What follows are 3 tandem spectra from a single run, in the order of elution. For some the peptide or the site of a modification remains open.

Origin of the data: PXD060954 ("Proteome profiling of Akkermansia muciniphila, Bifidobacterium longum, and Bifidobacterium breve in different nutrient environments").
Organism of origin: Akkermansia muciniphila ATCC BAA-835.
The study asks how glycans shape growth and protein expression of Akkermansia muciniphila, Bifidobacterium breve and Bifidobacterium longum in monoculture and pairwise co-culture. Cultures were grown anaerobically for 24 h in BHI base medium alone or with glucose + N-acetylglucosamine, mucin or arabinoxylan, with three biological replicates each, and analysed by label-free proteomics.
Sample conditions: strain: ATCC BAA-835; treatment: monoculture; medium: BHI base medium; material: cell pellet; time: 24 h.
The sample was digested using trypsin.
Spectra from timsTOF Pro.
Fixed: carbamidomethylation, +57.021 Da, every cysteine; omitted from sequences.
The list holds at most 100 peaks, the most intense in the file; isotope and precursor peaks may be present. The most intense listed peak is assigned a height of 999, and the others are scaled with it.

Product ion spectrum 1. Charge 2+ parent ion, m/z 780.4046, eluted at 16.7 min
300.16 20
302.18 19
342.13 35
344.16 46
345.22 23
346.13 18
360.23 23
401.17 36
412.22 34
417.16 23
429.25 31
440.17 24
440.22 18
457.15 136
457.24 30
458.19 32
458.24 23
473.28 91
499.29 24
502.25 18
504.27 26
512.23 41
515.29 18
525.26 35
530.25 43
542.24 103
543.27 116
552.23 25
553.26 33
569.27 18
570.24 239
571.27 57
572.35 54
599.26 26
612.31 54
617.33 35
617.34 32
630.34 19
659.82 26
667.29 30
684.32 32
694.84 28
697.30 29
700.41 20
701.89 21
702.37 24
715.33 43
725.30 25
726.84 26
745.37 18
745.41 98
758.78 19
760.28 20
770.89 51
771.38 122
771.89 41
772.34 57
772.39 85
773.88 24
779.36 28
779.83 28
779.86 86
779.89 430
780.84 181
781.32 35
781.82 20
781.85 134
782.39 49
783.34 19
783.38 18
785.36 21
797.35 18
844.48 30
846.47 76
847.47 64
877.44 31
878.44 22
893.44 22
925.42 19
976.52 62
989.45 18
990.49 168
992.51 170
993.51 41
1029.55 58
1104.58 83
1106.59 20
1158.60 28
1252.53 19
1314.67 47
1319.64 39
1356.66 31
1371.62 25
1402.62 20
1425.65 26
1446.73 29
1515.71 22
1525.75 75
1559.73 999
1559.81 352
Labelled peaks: {"300.16": "b3", "504.27": "y4", "512.23": "b5-H2O", "515.29": "y9^2", "530.25": "b5", "617.34": "y5", "630.34": "y11^2", "715.33": "b7", "745.41": "y6", "770.89": "p-H2O^2", "771.38": "p-NH3^2", "844.48": "y7", "925.42": "b9-NH3", "1029.55": "y9", "1158.60": "y10", "1356.66": "y12-H2O"}
Top hit: AIDTENAVQLEDLK as its M+1 isotope (probable, 85%) / anything else (outside chance, 15%)
Modifications: none
Monoisotopic mass: 1557.7886 Da
Protein: ABC transporter permease (Amuc_0182, B2ULY2)
Observed mass: 1558.795 Da (M+1 peak)
Order not fixed by the main ion series: A1-D3, N6-A7, E11-K14

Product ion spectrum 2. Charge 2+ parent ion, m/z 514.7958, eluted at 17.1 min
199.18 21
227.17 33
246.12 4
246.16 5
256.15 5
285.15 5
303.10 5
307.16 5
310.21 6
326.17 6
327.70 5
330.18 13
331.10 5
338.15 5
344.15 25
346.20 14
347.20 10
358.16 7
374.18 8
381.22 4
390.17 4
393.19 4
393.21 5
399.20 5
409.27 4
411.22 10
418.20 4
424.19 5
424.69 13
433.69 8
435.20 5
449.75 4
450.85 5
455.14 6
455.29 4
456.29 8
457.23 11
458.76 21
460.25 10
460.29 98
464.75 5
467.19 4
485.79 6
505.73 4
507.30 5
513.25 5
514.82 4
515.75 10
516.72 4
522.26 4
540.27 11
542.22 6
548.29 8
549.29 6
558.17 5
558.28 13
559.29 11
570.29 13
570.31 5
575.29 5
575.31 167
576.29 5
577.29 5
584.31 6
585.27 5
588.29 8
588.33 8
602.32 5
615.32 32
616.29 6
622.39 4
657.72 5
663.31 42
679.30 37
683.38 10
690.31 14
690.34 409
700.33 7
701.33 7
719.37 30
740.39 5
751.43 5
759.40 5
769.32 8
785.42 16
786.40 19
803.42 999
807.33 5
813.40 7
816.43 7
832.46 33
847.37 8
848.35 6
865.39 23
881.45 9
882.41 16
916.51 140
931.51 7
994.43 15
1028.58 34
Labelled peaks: {"310.21": "b3", "346.20": "y3", "570.29": "b5", "588.33": "y5", "683.38": "b6", "719.37": "y6", "832.46": "y7", "931.51": "y8", "1028.58": "p"}
Top hit: PVLMEIAQK (favoured, 65%) / anything else (outside chance, 35%)
Observed mass: 1027.577 Da

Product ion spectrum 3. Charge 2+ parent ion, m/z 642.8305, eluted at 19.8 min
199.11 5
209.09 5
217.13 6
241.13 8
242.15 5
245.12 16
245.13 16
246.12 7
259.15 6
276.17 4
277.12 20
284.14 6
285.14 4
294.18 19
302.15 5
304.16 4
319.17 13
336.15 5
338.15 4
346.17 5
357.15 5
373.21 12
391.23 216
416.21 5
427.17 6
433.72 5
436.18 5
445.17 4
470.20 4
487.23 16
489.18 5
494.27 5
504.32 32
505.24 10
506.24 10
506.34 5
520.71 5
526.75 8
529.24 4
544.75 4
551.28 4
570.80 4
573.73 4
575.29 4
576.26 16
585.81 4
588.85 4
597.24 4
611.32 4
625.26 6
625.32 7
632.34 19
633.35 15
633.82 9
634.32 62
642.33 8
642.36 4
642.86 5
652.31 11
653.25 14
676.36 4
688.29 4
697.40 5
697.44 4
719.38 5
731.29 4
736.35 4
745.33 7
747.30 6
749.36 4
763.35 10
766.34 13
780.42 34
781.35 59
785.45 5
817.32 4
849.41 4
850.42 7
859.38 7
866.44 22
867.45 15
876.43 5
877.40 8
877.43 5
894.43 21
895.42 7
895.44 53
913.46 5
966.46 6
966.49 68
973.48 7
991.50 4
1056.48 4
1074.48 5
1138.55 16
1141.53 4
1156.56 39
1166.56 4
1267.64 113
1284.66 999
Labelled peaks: {"294.18": "y2", "302.15": "b2-NH3", "319.17": "b2", "391.23": "y3", "487.23": "b4-H2O", "504.32": "y4", "505.24": "b4", "633.82": "p-H2O^2", "634.32": "p-NH3^2", "652.31": "b5", "780.42": "y6", "781.35": "b6", "866.44": "a7", "867.45": "a7+i", "876.43": "b7-H2O", "877.40": "b7-NH3", "877.43": "b7-H2O+i", "894.43": "b7", "895.44": "y7", "966.49": "y8", "973.48": "b8-H2O", "991.50": "b8", "1138.55": "b9", "1156.56": "y9", "1284.66": "p"}
Top hit: KW[Trp->Kynurenin]ADFEIPFK (probable, 90%)
Modifications: oxidation to kynurenine on W2
Monoisotopic mass: 1283.6550 Da
Protein: Uncharacterized protein (Amuc_1102, B2UR43)
Observed mass: 1283.646 Da
Order not fixed by the main ion series: none